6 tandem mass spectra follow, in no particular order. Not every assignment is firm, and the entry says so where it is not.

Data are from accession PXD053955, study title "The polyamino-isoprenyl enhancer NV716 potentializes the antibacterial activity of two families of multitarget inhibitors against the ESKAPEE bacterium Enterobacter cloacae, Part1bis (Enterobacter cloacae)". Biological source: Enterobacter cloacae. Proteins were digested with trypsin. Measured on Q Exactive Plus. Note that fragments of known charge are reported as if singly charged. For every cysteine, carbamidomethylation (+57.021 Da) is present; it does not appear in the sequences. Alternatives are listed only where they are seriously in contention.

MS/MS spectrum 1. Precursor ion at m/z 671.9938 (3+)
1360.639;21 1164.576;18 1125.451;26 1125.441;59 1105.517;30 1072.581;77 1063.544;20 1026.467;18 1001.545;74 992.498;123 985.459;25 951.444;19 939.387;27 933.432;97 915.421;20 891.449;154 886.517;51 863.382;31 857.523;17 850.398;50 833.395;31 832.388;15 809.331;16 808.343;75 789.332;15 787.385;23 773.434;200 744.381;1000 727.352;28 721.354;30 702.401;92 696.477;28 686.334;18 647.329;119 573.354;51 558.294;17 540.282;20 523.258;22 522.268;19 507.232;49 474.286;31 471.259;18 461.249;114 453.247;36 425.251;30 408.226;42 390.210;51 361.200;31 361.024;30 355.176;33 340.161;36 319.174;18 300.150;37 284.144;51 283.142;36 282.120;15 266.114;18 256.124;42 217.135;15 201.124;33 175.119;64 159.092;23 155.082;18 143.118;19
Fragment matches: [(175.119, "y1 +R"), (319.174, "y3 +SG"), (390.210, "y4 +A"), (461.249, "y5 +A"), (647.329, "y6 +W"), (744.381, "y7 +P"), (891.449, "y8 +F"), (992.498, "y9 +T"), (1063.544, "y10 +A"), (1164.576, "y11 +T"), (471.259, "b4"), (558.294, "b5 +S"), (721.354, "b6 +Y"), (850.398, "b7 +E"), (951.444, "b8 +T"), (727.352, "y7-NH3"), (283.142, "b2-H2O"), (340.161, "b3-H2O"), (453.247, "b4-H2O"), (540.282, "b5-H2O"), (832.388, "b7-H2O"), (933.432, "b8-H2O"), (1105.517, "b10-H2O"), (201.124, "int. IS"), (355.176, "int. PWA"), (159.092, "imm(W)")]
Leading candidate: (+43.01)-EKGISYETATFPWAASGR [low, 45%]; EK(+43.01)GISYETATFPWAASGR [low, 45%]

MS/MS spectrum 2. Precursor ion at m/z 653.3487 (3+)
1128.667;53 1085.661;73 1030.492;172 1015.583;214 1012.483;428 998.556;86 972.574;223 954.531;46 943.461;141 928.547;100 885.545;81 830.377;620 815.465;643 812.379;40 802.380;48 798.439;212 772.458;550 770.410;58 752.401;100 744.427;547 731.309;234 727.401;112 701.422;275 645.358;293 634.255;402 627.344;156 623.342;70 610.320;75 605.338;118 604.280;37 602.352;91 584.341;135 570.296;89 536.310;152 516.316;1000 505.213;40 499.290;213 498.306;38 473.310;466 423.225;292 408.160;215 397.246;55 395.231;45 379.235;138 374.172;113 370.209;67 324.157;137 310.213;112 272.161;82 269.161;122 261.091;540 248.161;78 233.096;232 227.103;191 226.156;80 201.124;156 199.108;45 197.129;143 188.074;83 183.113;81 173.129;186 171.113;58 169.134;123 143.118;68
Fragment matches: [(248.161, "y2 +TK"), (516.316, "y4 +PK(+43.01)"), (645.358, "y5 +E"), (744.427, "y6 +V"), (815.465, "y7 +A"), (928.547, "y8 +I"), (1015.583, "y9 +S"), (1128.667, "y10 +I"), (261.091, "b2 +ME"), (408.160, "b3 +F"), (505.213, "b4 +P"), (634.255, "b5 +E"), (731.309, "b6 +P"), (830.377, "b7 +V"), (943.461, "b8 +I"), (1030.492, "b9 +S"), (498.306, "y4-H2O"), (499.290, "y4-NH3"), (627.344, "y5-H2O"), (727.401, "y6-NH3"), (798.439, "y7-NH3"), (998.556, "y9-NH3"), (1012.483, "b9-H2O"), (233.096, "a2"), (802.380, "a7"), (143.118, "int. AV-CO"), (169.134, "int. PV-CO"), (171.113, "int. AV"), (173.129, "int. IS-CO"), (183.113, "int. IS-H2O"), (197.129, "int. PV"), (199.108, "int. PE-CO"), (201.124, "int. IS"), (227.103, "int. PE"), (269.161, "int. PK(+43.01)"), (272.161, "int. SIA"), (310.213, "int. PVI"), (324.157, "int. PEP"), (370.209, "int. PK(+43.01)T"), (374.172, "int. EFP"), (397.246, "int. PVIS"), (423.225, "int. PEPV"), (536.310, "int. PEPVI"), (623.342, "int. PEPVIS")]
Leading candidate: MEFPEPVISIAVEPK(+43.01)TK [fairly high, 90%]
Modified residues: carbamylation on K15 | Monoisotopic mass: 1957.0231 Da | Mass error: +0.6 ppm | Share of listed intensity explained: 76% | Order not shown by the fragments: M1-E2, P14-K15, T16-K17

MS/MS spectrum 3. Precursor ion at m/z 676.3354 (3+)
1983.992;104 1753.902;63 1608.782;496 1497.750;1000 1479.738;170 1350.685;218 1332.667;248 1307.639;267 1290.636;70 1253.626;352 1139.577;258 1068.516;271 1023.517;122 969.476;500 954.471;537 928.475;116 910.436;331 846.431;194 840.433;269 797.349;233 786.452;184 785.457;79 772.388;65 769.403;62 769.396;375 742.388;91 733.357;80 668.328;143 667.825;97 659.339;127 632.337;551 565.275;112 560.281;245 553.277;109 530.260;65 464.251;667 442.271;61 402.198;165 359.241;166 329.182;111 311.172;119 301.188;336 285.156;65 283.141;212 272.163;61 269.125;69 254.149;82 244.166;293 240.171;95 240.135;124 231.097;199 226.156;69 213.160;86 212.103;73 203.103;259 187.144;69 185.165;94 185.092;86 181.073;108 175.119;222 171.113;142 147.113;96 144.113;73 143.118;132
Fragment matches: [(175.119, "y1 +R"), (359.241, "y3 +AL"), (632.337, "y6 +GTD"), (769.396, "y7 +H"), (840.433, "y8 +A"), (969.476, "y9 +E"), (1139.577, "y11 +GI"), (1253.626, "y12 +N"), (1350.685, "y13 +P"), (1497.750, "y14 +F"), (231.097, "b2 +TE"), (402.198, "b3 +K(+43.01)"), (530.260, "b4 +Q"), (1332.667, "y13-H2O"), (1479.738, "y14-H2O"), (1608.782, "y15-NH3"), (954.471, "y17-H2O++"), (203.103, "a2"), (143.118, "int. GI-CO"), (171.113, "int. GI"), (212.103, "int. PN"), (269.125, "int. PNG"), (285.156, "int. NGI")]
Leading candidate: TEK(+43.01)QFPNGIEAHGTDALR [fairly high, 90%]
Modified residues: carbamylation on K3 | Monoisotopic mass: 2025.9868 Da | Mass error: -1.2 ppm | Share of listed intensity explained: 52% | Order not shown by the fragments: T1-E2, G8-I9, G13-D15, A16-L17

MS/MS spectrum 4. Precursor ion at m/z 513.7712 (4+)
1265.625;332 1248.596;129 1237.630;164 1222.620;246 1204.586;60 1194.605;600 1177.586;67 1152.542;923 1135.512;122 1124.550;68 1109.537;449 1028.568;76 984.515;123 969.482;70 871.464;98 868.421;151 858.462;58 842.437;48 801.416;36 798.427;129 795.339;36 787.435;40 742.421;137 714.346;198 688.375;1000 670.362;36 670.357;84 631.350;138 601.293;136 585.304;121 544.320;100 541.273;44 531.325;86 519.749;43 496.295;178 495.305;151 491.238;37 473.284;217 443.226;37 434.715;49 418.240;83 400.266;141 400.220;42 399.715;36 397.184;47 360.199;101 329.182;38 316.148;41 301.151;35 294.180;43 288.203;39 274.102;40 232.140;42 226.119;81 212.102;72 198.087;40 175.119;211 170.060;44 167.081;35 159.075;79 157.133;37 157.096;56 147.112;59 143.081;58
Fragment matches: [(175.119, "y1 +R"), (232.140, "y2 +G"), (360.199, "y3 +Q"), (473.284, "y4 +L"), (544.320, "y5 +A"), (631.350, "y6 +S"), (688.375, "y7 +G"), (787.435, "y8 +V"), (301.151, "b2 +K(+43.01)E"), (491.238, "b9++"), (519.749, "b10++ +G"), (1152.542, "b11 +N"), (1265.625, "b12 +L"), (670.362, "y7-H2O"), (1135.512, "b11-NH3"), (1248.596, "b12-NH3"), (1124.550, "a11"), (1237.630, "a12"), (157.096, "int. VG"), (159.075, "int. SA"), (329.182, "int. EAK"), (400.220, "int. SALQ")]
Leading candidate: K(+43.01)EAKTHGEGGNLVGSALQGR [low, 40%]; KEAK(+43.01)THGEGGNLVGSALQGR [low, 40%]; (+43.01)-KEAKTHGEGGNLVGSALQGR [very low, 10%]; none of these [very low, 10%]

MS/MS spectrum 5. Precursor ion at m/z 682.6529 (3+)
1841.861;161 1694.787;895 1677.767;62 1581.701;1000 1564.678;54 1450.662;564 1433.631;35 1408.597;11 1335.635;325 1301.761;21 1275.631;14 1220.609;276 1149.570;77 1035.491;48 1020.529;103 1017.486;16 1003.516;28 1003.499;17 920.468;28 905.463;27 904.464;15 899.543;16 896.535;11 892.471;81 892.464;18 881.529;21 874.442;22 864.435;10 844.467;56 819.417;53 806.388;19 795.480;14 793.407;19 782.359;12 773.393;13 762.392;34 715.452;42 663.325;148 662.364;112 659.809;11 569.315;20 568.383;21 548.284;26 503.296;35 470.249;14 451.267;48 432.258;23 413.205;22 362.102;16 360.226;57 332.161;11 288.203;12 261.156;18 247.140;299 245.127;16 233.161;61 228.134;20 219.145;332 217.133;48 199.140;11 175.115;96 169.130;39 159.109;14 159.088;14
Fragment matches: nothing assigned
Leading candidate: no reliable match

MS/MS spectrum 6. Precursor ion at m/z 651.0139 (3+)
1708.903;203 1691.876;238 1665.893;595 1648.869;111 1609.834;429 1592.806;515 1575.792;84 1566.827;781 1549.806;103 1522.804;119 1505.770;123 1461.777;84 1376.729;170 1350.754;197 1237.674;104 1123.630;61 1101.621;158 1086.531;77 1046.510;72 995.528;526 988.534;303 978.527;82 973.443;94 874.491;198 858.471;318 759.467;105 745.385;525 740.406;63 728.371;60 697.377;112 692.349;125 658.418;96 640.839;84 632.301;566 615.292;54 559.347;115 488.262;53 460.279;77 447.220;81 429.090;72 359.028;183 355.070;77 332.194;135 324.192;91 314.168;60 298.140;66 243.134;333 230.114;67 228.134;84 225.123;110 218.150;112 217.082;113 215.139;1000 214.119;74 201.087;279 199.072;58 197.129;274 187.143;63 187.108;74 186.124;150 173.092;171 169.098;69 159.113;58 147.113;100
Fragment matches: [(147.113, "y1 +K"), (218.150, "y2 +A"), (332.194, "y3 +N"), (447.220, "y4 +D"), (632.301, "y6 +GQ"), (745.385, "y7 +I"), (858.471, "y8 +I"), (995.528, "y9 +H"), (640.839, "y11++ +NK(+43.01)"), (697.377, "y12++ +L"), (1522.804, "y13 +E"), (1609.834, "y14 +S"), (1708.903, "y15 +V"), (243.134, "b2 +EI"), (1505.770, "y13-NH3"), (1592.806, "y14-NH3"), (1691.876, "y15-NH3"), (225.123, "b2-H2O"), (324.192, "b3-H2O"), (215.139, "a2"), (159.113, "int. VS-CO"), (169.098, "int. VS-H2O"), (187.108, "int. VS"), (199.072, "int. SE-H2O"), (217.082, "int. SE"), (228.134, "int. LN")]
Leading candidate: EIVSELNK(+43.01)HIIGQDNAK [fairly high, 85%]; none of these [very low, 15%]
Modified residues: carbamylation on K8 | Monoisotopic mass: 1950.0171 Da | Mass error: +1.4 ppm | Share of listed intensity explained: 53% | Order not shown by the fragments: E1-I2, N7-K8, G12-Q13